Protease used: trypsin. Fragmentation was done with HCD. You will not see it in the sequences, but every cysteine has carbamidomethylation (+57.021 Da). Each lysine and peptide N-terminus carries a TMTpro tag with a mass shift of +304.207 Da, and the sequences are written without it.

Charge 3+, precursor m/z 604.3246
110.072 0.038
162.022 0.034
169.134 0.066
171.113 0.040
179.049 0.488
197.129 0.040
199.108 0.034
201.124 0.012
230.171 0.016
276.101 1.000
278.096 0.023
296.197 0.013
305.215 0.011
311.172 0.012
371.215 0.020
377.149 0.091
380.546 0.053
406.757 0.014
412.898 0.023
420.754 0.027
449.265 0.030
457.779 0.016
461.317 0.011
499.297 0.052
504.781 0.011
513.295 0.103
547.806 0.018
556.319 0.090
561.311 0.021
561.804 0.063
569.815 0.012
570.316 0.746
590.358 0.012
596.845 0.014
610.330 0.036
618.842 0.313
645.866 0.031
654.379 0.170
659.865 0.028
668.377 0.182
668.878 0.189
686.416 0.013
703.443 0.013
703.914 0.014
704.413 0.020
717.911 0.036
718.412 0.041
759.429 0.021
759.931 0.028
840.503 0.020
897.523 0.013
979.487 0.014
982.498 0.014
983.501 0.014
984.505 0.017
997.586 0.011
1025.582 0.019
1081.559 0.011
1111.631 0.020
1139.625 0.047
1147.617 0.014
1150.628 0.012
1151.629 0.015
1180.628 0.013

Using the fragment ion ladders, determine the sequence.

The neutral mass is 1809.952 Da for the 3+ precursor at m/z 604.3246.

The y ions, taken from the C-terminus, build up from water plus a proton (19.018):
y1 179.049: +160.031 = C(+57.02)
y2 276.101: +97.052 = P
y3 377.149: +101.048 = T
From the final y ion to the whole peptide (MH+): 1433.81 = a gap, not read here

b ladder as read from the N-terminus, with a proton (1.007) as the base:
b1 461.317: +460.310 = R with the terminal +304.21
b2 590.358: +129.041 = E
b3 703.443: +113.085 = L/I
b4 840.503: +137.060 = H
b5 897.523: +57.020 = G
b6 1025.582: +128.059 = Q
b7 1139.625: +114.043 = N

From b 1139.625, y 377.149 and the neutral mass: 295.19 = a gap, not read here

What the steps support is RELHGQN<295.19>TPC; they leave the rest open. Read L as L or I.

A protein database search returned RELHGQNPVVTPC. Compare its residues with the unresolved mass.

295.19: PVV, 295.190 by calculation
The peptide's calculated mass is 1809.948 Da.

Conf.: secure, 99%
Assigned peaks:
110.072 → imm H
169.134 → internal PV-CO
171.113 → internal TP-CO
179.049 → y1
197.129 → internal PV
199.108 → internal TP
201.124 → internal VT
276.101 → y2
296.197 → internal PVV
305.215 → whole tag
311.172 → internal NPV
377.149 → y3
420.754 → b4(2+)
449.265 → b5(2+)
461.317 → b1
504.781 → b6-NH3(2+)
513.295 → b6(2+)
561.311 → b7-H2O(2+)
561.804 → b7-NH3(2+)
570.316 → b7(2+)
590.358 → b2
610.330 → b8-NH3(2+)
618.842 → b8(2+)
659.865 → b9-NH3(2+)
668.377 → b9(2+)
668.878 → b9(2+) iso1
686.416 → b3-NH3
703.443 → b3
717.911 → b10(2+)
718.412 → b10(2+) iso1
759.429 → b11-H2O(2+)
759.931 → b11-H2O(2+) iso1
840.503 → b4
897.523 → b5
997.586 → a6
1025.582 → b6
1111.631 → a7
1139.625 → b7